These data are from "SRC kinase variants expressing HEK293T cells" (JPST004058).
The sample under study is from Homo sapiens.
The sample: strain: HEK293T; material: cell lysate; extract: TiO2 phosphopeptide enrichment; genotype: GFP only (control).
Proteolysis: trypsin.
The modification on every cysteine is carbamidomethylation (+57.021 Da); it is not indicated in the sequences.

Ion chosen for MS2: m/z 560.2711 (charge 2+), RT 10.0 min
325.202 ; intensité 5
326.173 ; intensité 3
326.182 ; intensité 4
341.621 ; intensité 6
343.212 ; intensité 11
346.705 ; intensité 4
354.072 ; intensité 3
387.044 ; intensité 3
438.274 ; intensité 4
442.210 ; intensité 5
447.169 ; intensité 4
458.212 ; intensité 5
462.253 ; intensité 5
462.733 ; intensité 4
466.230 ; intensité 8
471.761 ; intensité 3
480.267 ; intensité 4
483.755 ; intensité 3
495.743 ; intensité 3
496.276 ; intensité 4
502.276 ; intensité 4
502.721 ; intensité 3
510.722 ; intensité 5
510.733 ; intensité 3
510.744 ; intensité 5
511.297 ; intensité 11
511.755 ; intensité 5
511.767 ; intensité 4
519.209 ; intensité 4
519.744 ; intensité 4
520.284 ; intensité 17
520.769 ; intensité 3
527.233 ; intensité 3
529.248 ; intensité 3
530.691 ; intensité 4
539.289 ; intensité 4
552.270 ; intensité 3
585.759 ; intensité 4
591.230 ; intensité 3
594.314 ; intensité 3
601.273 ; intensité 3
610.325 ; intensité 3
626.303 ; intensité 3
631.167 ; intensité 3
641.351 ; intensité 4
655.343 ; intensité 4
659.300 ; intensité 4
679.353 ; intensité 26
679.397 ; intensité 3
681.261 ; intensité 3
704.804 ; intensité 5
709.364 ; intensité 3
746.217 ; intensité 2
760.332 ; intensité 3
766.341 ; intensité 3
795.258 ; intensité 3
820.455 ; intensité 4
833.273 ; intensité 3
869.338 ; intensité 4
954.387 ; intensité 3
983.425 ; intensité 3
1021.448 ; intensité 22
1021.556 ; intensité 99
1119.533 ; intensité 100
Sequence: TSPRPAS[+79.9663]PAR (confidence 90%)
Modified residues: phosphorylation on S7 | Chemical formula: C43H75N16O17P | Calculated monoisotopic mass: 1118.5234 Da | Backbone bonds with an ion: 4 of 9 | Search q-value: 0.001
Marked peaks:
325.202 ; intensité 5 "unassigned"
326.173 ; intensité 3 "unassigned"
326.182 ; intensité 4 "y3-17"
341.621 ; intensité 6 "unassigned"
343.212 ; intensité 11 "y3"
346.705 ; intensité 4 "unassigned"
354.072 ; intensité 3 "unassigned"
387.044 ; intensité 3 "unassigned"
438.274 ; intensité 4 "unassigned"
442.210 ; intensité 5 "unassigned"
447.169 ; intensité 4 "unassigned"
458.212 ; intensité 5 "unassigned"
462.253 ; intensité 5 "unassigned"
462.733 ; intensité 4 "unassigned"
466.230 ; intensité 8 "y8^2"
471.761 ; intensité 3 "unassigned"
480.267 ; intensité 4 "unassigned"
483.755 ; intensité 3 "unassigned"
495.743 ; intensité 3 "unassigned"
496.276 ; intensité 4 "unassigned"
502.276 ; intensité 4 "unassigned"
502.721 ; intensité 3 "unassigned"
510.722 ; intensité 5 "unassigned"
510.733 ; intensité 3 "unassigned"
510.744 ; intensité 5 "unassigned"
511.297 ; intensité 11 "a5"
511.755 ; intensité 5 "unassigned"
511.767 ; intensité 4 "unassigned"
519.209 ; intensité 4 "unassigned"
519.744 ; intensité 4 "unassigned"
520.284 ; intensité 17 "unassigned"
520.769 ; intensité 3 "unassigned"
527.233 ; intensité 3 "unassigned"
529.248 ; intensité 3 "unassigned"
530.691 ; intensité 4 "unassigned"
539.289 ; intensité 4 "b5"
552.270 ; intensité 3 "unassigned"
585.759 ; intensité 4 "unassigned"
591.230 ; intensité 3 "unassigned"
594.314 ; intensité 3 "unassigned"
601.273 ; intensité 3 "unassigned"
610.325 ; intensité 3 "b6"
626.303 ; intensité 3 "unassigned"
631.167 ; intensité 3 "unassigned"
641.351 ; intensité 4 "unassigned"
655.343 ; intensité 4 "unassigned"
659.300 ; intensité 4 "unassigned"
679.353 ; intensité 26 "b7-98"
679.397 ; intensité 3 "unassigned"
681.261 ; intensité 3 "unassigned"
704.804 ; intensité 5 "unassigned"
709.364 ; intensité 3 "unassigned"
746.217 ; intensité 2 "unassigned"
760.332 ; intensité 3 "unassigned"
766.341 ; intensité 3 "unassigned"
795.258 ; intensité 3 "unassigned"
820.455 ; intensité 4 "unassigned"
833.273 ; intensité 3 "unassigned"
869.338 ; intensité 4 "unassigned"
954.387 ; intensité 3 "unassigned"
983.425 ; intensité 3 "unassigned"
1021.448 ; intensité 22 "unassigned"
1021.556 ; intensité 99 "unassigned"
1119.533 ; intensité 100 "p"